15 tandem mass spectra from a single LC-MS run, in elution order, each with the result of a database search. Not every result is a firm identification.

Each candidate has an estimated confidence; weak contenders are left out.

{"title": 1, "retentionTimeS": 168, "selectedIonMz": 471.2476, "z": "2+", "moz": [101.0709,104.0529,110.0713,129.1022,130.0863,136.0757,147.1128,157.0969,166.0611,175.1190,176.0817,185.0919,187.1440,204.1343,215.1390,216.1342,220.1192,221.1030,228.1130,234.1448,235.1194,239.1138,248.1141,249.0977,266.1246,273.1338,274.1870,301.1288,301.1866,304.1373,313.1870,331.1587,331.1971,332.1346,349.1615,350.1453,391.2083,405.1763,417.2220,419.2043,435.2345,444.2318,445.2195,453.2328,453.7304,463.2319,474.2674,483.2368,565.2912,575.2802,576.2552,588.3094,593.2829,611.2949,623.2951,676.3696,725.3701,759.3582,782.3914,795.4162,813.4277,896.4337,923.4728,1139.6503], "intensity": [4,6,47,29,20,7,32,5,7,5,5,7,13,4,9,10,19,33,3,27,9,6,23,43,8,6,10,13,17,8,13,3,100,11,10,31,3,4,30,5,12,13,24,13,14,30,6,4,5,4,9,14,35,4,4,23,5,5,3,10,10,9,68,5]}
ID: QHTIMPSK (99%)
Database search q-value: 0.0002
Fragment assignments: 147.1128 y1 +K; 234.1448 y2 +S; 331.1971 y3 +P; 676.3696 y6 +TIM; 813.4277 y7 +H; 266.1246 b2 +QH; 611.2949 b5 +TIM; 129.1022 y1-H2O; 130.0863 y1-NH3; 216.1342 y2-H2O; 313.1870 y3-H2O; 444.2318 y4-H2O; 795.4162 y7-H2O; 248.1141 b2-H2O; 249.0977 b2-NH3; 349.1615 b3-H2O; 350.1453 b3-NH3; 463.2319 b4-NH3; 593.2829 b5-H2O; 101.0709 a1; 157.0969 int. PS-CO; 185.0919 int. PS; 187.1440 int. TI-CO; 215.1390 int. TI; 221.1030 int. HT-H2O; 239.1138 int. HT; 483.2368 int. HTIM; 104.0529 imm. M; 110.0713 imm. H

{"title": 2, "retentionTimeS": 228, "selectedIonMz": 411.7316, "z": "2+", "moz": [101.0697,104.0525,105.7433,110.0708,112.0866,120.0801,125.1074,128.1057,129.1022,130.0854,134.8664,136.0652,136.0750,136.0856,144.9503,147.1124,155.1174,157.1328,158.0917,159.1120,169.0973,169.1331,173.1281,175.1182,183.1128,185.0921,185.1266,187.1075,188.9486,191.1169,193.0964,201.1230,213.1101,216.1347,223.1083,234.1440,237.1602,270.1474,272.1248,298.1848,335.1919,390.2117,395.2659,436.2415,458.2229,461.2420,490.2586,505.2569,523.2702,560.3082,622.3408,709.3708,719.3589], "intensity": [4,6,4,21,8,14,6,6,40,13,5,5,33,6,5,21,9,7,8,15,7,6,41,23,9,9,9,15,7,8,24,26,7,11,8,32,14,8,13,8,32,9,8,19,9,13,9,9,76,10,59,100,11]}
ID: LSVSTTSK (99%)
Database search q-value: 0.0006
Fragment assignments: 147.1124 y1 +K; 234.1440 y2 +S; 335.1919 y3 +T; 436.2415 y4 +T; 523.2702 y5 +S; 622.3408 y6 +V; 709.3708 y7 +S; 201.1230 b2 +LS; 129.1022 y1-H2O; 130.0854 y1-NH3; 216.1347 y2-H2O; 505.2569 y5-H2O; 183.1128 b2-H2O; 173.1281 a2; 159.1120 int. SV-CO; 169.0973 int. SV-H2O; 187.1075 int. SV

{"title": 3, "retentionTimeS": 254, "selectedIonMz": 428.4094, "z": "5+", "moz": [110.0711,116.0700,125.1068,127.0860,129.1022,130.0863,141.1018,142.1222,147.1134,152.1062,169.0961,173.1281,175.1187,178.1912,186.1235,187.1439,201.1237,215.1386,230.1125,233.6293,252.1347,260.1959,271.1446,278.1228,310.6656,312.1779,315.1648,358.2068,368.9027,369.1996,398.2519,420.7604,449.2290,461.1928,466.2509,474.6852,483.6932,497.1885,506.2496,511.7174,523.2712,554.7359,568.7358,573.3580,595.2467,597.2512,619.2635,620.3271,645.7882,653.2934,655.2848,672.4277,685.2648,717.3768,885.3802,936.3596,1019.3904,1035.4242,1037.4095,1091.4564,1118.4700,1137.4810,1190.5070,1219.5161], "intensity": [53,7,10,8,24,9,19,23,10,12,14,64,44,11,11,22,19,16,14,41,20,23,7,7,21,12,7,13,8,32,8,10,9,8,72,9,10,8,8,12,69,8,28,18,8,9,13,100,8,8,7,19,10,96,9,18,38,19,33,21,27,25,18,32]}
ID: LTVASHEEMHNTAPPGPGHR (90%)
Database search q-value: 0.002
Fragment assignments: 175.1187 y1 +R; 312.1779 y2 +H; 369.1996 y3 +G; 466.2509 y4 +P; 233.6293 y4^2; 523.2712 y5 +G; 620.3271 y6 +P; 310.6656 y6^2; 717.3768 y7 +P; 215.1386 b2 +LT; 449.2290 y4-NH3; 506.2496 y5-NH3; 187.1439 a2; 141.1018 int. AP-CO; 169.0961 int. AP; 173.1281 int. TV-CO; 201.1237 int. TV; 252.1347 int. PPG; 110.0711 imm. H

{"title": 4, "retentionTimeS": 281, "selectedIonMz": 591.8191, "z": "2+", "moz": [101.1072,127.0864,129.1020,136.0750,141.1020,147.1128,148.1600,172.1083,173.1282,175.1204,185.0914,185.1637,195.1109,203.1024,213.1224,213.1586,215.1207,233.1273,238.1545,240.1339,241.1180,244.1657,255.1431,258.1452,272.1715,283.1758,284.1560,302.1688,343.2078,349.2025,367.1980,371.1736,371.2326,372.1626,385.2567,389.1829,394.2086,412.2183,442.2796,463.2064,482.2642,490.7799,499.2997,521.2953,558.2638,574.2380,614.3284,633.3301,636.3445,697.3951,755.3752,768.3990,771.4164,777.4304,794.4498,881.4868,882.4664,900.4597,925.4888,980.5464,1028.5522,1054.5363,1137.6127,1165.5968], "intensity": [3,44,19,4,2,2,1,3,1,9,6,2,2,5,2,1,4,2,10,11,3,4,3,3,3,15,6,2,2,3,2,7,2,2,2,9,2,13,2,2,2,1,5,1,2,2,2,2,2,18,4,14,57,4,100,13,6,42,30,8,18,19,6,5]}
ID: KEMPPTNPIR (98%)
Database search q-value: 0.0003
Fragment assignments: 175.1204 y1 +R; 385.2567 y3 +PI; 499.2997 y4 +N; 697.3951 y6 +PT; 349.2025 y6^2; 794.4498 y7 +P; 925.4888 y8 +M; 1054.5363 y9 +E; 258.1452 b2 +KE; 389.1829 b3 +M; 482.2642 y4-NH3; 777.4304 y7-NH3; 240.1339 b2-H2O; 241.1180 b2-NH3; 371.1736 b3-H2O; 372.1626 b3-NH3; 101.1072 a1

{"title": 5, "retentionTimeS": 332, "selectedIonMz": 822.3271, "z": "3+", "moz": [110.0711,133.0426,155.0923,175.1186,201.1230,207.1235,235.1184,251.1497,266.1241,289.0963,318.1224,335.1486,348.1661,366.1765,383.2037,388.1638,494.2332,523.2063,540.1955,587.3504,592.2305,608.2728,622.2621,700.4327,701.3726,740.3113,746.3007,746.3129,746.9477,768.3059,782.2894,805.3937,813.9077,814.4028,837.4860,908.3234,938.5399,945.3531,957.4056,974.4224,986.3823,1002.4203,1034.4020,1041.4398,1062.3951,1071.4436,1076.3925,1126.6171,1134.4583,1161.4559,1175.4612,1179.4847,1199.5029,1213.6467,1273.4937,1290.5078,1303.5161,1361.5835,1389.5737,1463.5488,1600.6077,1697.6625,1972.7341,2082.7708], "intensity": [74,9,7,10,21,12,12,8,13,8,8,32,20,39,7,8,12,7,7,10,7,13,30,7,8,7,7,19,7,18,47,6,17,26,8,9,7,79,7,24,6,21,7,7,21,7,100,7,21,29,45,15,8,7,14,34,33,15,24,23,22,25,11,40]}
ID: DLHQNC[+57.0215]PHC[+57.0215]QVMYC[+57.0215]SAEC[+57.0215]R (99%)
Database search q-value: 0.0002
Fragment assignments: 175.1186 y1 +R; 335.1486 y2 +C[+57.0215]; 622.2621 y5 +SAE; 782.2894 y6 +C[+57.0215]; 945.3531 y7 +Y; 1076.3925 y8 +M; 1175.4612 y9 +V; 1303.5161 y10 +Q; 1463.5488 y11 +C[+57.0215]; 1600.6077 y12 +H; 1697.6625 y13 +P; 366.1765 b3 +DLH; 494.2332 b4 +Q; 608.2728 b5 +N; 768.3059 b6 +C[+57.0215]; 1002.4203 b8 +PH; 1290.5078 b10 +C[+57.0215]Q; 1389.5737 b11 +V; 318.1224 y2-NH3; 2082.7708 y16-NH3; 348.1661 b3-H2O; 201.1230 a2; 740.3113 a6; 974.4224 a8; 1361.5835 a11; 207.1235 int. PH-CO; 235.1184 int. PH; 251.1497 int. LH; 266.1241 int. HQ; 289.0963 int. C[+57.0215]Q; 388.1638 int. C[+57.0215]QV; 523.2063 int. PHC[+57.0215]Q; 540.1955 int. HQNC[+57.0215]; 110.0711 imm. H; 133.0426 imm. C(cam)

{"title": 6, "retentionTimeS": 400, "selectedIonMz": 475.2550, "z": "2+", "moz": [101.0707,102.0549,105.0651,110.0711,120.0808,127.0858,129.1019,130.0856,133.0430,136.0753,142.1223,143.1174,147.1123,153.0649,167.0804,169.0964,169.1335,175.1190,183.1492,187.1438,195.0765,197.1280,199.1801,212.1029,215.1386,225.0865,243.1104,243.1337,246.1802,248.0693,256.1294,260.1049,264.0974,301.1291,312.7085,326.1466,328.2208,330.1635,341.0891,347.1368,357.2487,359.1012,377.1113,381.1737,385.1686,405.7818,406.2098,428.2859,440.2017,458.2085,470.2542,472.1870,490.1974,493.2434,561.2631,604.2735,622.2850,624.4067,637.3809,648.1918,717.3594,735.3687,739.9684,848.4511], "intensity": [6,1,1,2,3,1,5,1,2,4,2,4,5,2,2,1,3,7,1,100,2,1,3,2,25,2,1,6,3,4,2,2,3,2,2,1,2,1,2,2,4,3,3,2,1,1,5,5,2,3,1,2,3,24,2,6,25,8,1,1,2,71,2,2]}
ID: TLLESC[+57.0215]VK (99%)
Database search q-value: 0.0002
Fragment assignments: 147.1123 y1 +K; 246.1802 y2 +V; 406.2098 y3 +C[+57.0215]; 493.2434 y4 +S; 622.2850 y5 +E; 735.3687 y6 +L; 848.4511 y7 +L; 215.1386 b2 +TL; 328.2208 b3 +L; 129.1019 y1-H2O; 130.0856 y1-NH3; 604.2735 y5-H2O; 717.3594 y6-H2O; 197.1280 b2-H2O; 187.1438 a2; 243.1337 int. LE; 248.0693 int. SC[+57.0215]; 260.1049 int. C[+57.0215]V; 330.1635 int. LES; 347.1368 int. SC[+57.0215]V; 359.1012 int. ESC[+57.0215]-H2O; 377.1113 int. ESC[+57.0215]; 490.1974 int. LESC[+57.0215]; 102.0549 imm. E; 133.0430 imm. C(cam)

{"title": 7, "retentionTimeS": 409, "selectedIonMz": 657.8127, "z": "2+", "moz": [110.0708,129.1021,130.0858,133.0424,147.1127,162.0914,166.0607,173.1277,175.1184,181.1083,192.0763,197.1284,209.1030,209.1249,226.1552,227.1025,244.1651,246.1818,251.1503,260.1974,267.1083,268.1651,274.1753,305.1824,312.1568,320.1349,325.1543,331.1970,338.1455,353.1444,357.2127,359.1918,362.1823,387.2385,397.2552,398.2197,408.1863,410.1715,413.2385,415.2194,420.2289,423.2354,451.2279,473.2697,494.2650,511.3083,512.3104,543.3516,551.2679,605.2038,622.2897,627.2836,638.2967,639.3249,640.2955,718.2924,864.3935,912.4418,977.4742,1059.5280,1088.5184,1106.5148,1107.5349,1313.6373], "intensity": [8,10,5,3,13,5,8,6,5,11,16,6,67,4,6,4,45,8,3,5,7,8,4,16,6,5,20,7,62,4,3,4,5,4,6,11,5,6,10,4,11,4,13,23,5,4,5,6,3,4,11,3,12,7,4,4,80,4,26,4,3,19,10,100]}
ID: AHELPESMC[+57.0215]LK (99%)
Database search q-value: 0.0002
Fragment assignments: 147.1127 y1 +K; 260.1974 y2 +L; 420.2289 y3 +C[+57.0215]; 551.2679 y4 +M; 638.2967 y5 +S; 864.3935 y7 +PE; 977.4742 y8 +L; 1106.5148 y9 +E; 622.2897 y10^2 +H; 209.1030 b2 +AH; 338.1455 b3 +E; 451.2279 b4 +L; 129.1021 y1-H2O; 130.0858 y1-NH3; 1088.5184 y9-H2O; 320.1349 b3-H2O; 181.1083 a2; 423.2354 a4; 227.1025 int. PE; 267.1083 int. HE; 605.2038 int. PESMC[+57.0215]; 718.2924 int. PESMC[+57.0215]L; 110.0708 imm. H; 133.0424 imm. C(cam)

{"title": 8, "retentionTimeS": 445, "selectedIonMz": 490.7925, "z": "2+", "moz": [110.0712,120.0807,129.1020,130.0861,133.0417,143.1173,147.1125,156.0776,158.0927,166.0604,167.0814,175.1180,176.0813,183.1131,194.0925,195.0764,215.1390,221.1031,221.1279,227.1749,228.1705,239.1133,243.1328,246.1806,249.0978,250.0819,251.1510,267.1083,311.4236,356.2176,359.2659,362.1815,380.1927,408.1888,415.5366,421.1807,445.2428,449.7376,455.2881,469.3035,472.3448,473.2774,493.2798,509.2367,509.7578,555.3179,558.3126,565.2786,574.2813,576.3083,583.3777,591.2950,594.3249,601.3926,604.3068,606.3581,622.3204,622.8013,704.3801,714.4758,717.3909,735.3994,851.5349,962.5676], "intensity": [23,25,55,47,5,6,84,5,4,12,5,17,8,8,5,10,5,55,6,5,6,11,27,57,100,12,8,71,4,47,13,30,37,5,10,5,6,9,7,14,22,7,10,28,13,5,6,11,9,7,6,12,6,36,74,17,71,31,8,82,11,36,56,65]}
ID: EHLELIVK (99%)
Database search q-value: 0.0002
Fragment assignments: 147.1125 y1 +K; 246.1806 y2 +V; 359.2659 y3 +I; 472.3448 y4 +L; 601.3926 y5 +E; 714.4758 y6 +L; 851.5349 y7 +H; 267.1083 b2 +EH; 380.1927 b3 +L; 509.2367 b4 +E; 622.3204 b5 +L; 735.3994 b6 +I; 129.1020 y1-H2O; 130.0861 y1-NH3; 228.1705 y2-H2O; 583.3777 y5-H2O; 249.0978 b2-H2O; 362.1815 b3-H2O; 604.3068 b5-H2O; 717.3909 b6-H2O; 239.1133 a2; 594.3249 a5; 215.1390 int. LE-CO; 227.1749 int. LI; 243.1328 int. LE; 251.1510 int. HL; 356.2176 int. LEL; 455.2881 int. ELIV; 469.3035 int. LELI; 493.2798 int. HLEL; 110.0712 imm. H

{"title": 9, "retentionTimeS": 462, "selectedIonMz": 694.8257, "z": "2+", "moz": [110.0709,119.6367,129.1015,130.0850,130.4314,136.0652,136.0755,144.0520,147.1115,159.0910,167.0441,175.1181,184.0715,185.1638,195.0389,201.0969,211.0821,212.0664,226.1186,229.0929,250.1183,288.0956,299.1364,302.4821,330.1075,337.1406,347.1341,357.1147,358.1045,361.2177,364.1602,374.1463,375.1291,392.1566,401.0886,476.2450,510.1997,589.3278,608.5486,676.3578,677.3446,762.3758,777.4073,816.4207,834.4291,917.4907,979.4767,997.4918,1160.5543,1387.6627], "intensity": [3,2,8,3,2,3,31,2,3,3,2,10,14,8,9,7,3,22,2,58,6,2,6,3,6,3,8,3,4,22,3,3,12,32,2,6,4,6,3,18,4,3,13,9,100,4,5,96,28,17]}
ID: NNYYGTSIDSVR (99%)
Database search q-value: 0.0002
Fragment assignments: 175.1181 y1 +R; 361.2177 y3 +SV; 476.2450 y4 +D; 589.3278 y5 +I; 676.3578 y6 +S; 777.4073 y7 +T; 834.4291 y8 +G; 997.4918 y9 +Y; 1160.5543 y10 +Y; 229.0929 b2 +NN; 392.1566 b3 +Y; 816.4207 y8-H2O; 979.4767 y9-H2O; 211.0821 b2-H2O; 212.0664 b2-NH3; 374.1463 b3-H2O; 375.1291 b3-NH3; 201.0969 a2; 364.1602 a3; 136.0755 imm. Y

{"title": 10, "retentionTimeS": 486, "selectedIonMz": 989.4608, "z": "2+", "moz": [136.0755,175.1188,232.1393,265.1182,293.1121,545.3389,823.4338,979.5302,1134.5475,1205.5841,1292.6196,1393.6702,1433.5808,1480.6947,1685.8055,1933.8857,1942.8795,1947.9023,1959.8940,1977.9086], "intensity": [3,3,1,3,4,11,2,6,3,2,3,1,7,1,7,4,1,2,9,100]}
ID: YETSSTSAGDRYDSLLGR (90%)
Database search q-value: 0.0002
Fragment assignments: 175.1188 y1 +R; 232.1393 y2 +G; 545.3389 y5 +SLL; 823.4338 y7 +YD; 979.5302 y8 +R; 1685.8055 y16; 293.1121 b2 +YE; 1433.5808 b13; 1134.5475 y10-NH3; 1205.5841 y11-NH3; 1292.6196 y12-NH3; 1393.6702 y13-NH3; 1480.6947 y14-NH3; 265.1182 a2; 1977.9086 parent; 136.0755 imm. Y

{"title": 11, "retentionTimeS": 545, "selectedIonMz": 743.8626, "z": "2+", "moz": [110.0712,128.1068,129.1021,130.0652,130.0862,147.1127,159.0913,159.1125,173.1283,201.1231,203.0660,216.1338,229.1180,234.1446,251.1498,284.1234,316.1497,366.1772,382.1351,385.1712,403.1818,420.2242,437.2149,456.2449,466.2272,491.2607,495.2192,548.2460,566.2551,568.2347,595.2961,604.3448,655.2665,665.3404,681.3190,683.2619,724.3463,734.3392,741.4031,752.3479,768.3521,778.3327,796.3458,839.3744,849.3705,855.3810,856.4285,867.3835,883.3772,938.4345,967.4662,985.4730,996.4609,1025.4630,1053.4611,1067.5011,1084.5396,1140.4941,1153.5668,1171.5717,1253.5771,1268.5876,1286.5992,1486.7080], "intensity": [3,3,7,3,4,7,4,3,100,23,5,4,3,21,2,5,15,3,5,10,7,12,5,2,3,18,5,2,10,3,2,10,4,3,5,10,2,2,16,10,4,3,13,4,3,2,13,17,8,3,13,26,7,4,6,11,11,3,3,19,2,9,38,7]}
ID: VTSDHINFDPVDK (75%); else VTDSHINFDPVDK (10%)
These differ by one swap of neighbours.
Fragment assignments, taking the likeliest candidate: 147.1127 y1 +K; 1084.5396 y9; 1286.5992 y11 +SD; 201.1231 b2 +VT; 403.1818 b4 +SD; 129.1021 y1-H2O; 130.0862 y1-NH3; 1268.5876 y11-H2O; 385.1712 b4-H2O; 173.1283 a2; 1486.7080 parent; 366.1772 int. DHI; 110.0712 imm. H

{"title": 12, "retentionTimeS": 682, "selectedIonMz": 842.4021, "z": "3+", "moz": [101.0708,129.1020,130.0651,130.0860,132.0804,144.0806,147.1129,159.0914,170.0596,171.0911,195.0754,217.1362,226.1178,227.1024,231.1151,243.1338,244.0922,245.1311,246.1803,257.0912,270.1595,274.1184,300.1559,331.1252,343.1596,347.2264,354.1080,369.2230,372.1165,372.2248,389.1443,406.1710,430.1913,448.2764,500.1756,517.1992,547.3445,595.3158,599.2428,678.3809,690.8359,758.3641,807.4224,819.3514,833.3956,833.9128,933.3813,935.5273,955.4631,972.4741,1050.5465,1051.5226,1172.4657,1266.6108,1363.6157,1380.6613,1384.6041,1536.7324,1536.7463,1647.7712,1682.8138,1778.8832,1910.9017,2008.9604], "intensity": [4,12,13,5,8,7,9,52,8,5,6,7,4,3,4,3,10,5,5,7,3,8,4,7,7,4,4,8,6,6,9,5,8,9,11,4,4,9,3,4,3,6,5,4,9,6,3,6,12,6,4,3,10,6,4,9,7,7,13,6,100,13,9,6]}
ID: WSDQVMLEGVNSEDKEMVTTVK (99%)
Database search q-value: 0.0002
Fragment assignments: 147.1129 y1 +K; 246.1803 y2 +V; 347.2264 y3 +T; 448.2764 y4 +T; 547.3445 y5 +V; 678.3809 y6 +M; 807.4224 y7 +E; 935.5273 y8 +K; 1050.5465 y9 +D; 1266.6108 y11 +SE; 1380.6613 y12 +N; 690.8359 y12^2; 1536.7463 y14 +GV; 833.3956 y15^2 +E; 1778.8832 y16 +L; 955.4631 y17^2 +M; 2008.9604 y18 +V; 274.1184 b2 +WS; 389.1443 b3 +D; 517.1992 b4 +Q; 129.1020 y1-H2O; 130.0860 y1-NH3; 1363.6157 y12-NH3; 1647.7712 y15-H2O; 500.1756 b4-NH3; 599.2428 b5-NH3; 217.1362 int. ML-CO; 231.1151 int. VM; 243.1338 int. LE; 244.0922 int. DQ; 245.1311 int. ML; 300.1559 int. LEG; 331.1252 int. SDQ; 343.1596 int. DQV; 430.1913 int. SDQV; 101.0708 imm. Q; 159.0914 imm. W

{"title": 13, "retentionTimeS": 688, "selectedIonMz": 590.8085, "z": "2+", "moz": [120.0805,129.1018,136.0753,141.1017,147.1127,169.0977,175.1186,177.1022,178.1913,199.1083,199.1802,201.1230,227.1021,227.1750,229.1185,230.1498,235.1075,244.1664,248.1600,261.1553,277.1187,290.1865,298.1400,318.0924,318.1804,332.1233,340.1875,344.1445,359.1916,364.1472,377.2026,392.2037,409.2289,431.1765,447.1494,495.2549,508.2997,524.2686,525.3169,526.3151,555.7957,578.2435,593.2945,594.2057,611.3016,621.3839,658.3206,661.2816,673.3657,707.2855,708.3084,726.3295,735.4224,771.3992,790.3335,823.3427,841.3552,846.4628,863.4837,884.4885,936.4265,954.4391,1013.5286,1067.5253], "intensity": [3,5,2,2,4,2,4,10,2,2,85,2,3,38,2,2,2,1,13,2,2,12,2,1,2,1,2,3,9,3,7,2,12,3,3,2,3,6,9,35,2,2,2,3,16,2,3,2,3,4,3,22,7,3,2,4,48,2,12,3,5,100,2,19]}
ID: LLLDDSFETK (99%)
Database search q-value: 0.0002
Fragment assignments: 147.1127 y1 +K; 248.1600 y2 +T; 377.2026 y3 +E; 524.2686 y4 +F; 611.3016 y5 +S; 726.3295 y6 +D; 841.3552 y7 +D; 954.4391 y8 +L; 1067.5253 y9 +L; 227.1750 b2 +LL; 129.1018 y1-H2O; 230.1498 y2-H2O; 359.1916 y3-H2O; 593.2945 y5-H2O; 823.3427 y7-H2O; 936.4265 y8-H2O; 199.1802 a2; 201.1230 int. LD-CO; 229.1185 int. LD; 235.1075 int. SF; 277.1187 int. FE; 318.0924 int. DDS; 344.1445 int. LDD; 364.1472 int. SFE; 431.1765 int. LDDS; 120.0805 imm. F

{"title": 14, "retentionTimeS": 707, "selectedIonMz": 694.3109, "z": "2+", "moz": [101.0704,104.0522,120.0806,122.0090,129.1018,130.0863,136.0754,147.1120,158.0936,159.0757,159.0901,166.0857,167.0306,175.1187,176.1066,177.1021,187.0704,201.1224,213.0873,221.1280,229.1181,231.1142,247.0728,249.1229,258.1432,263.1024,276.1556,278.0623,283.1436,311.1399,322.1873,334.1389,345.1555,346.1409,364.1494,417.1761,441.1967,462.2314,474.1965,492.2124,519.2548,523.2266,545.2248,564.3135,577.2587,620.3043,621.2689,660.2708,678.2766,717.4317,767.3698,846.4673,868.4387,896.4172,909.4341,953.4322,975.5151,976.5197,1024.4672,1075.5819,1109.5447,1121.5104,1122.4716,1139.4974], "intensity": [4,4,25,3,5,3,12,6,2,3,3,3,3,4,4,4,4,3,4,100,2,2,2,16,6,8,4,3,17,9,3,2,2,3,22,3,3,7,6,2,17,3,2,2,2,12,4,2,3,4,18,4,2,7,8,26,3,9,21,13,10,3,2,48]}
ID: TFDAGEFTGWEK (99%)
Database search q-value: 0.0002
Fragment assignments: 147.1120 y1 +K; 276.1556 y2 +E; 462.2314 y3 +W; 519.2548 y4 +G; 620.3043 y5 +T; 767.3698 y6 +F; 896.4172 y7 +E; 953.4322 y8 +G; 1024.4672 y9 +A; 1139.4974 y10 +D; 249.1229 b2 +TF; 364.1494 b3 +D; 492.2124 b5 +AG; 129.1018 y1-H2O; 130.0863 y1-NH3; 258.1432 y2-H2O; 1122.4716 y10-NH3; 231.1142 b2-H2O; 346.1409 b3-H2O; 417.1761 b4-H2O; 474.1965 b5-H2O; 221.1280 a2; 159.0757 int. TG; 187.0704 int. DA; 263.1024 int. FD; 334.1389 int. FDA; 345.1555 int. TGW; 120.0806 imm. F; 159.0901 imm. W

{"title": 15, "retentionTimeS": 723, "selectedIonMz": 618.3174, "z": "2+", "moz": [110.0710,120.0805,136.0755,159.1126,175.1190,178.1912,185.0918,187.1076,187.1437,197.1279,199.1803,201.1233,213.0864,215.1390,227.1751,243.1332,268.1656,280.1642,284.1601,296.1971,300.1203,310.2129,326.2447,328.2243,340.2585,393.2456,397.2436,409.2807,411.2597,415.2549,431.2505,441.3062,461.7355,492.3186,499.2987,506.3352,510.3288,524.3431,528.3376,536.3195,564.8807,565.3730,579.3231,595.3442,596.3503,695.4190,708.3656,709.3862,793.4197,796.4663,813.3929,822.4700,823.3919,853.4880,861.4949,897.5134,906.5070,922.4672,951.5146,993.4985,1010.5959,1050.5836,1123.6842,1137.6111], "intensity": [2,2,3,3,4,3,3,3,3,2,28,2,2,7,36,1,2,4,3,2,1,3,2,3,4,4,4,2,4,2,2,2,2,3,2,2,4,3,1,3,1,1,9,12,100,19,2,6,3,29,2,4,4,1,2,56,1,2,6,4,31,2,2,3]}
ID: EIAVDFGLESR (90%)
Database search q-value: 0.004
Fragment assignments: 175.1190 y1 +R; 708.3656 y6; 823.3919 y7 +D; 922.4672 y8 +V; 461.7355 y8^2; 993.4985 y9 +A; 243.1332 b2 +EI; 215.1390 a2; 120.0805 imm. F

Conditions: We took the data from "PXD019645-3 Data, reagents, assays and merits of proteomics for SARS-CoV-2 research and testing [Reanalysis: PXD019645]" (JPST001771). Proteins were proteolysed with trypsin. The instrument was Orbitrap Fusion Lumos.